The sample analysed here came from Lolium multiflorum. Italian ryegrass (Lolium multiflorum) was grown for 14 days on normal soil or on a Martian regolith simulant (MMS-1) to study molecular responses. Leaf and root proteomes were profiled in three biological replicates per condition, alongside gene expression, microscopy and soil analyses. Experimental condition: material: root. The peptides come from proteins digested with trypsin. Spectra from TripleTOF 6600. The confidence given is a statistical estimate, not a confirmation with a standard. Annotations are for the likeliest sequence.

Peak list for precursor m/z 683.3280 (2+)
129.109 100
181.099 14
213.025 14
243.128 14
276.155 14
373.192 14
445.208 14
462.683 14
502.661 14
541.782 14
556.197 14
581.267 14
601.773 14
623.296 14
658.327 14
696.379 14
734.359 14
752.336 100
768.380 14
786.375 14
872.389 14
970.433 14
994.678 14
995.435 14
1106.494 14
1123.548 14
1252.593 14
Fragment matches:
mz,ion
243.128,b2
623.296,y5
734.359,y6-H2O
752.336,y6
1106.494,y9-NH3
1123.548,y9
1252.593,y10
Candidate sequences:
- IEEELEM[Dioxidation]EIAK (confidence 0.35)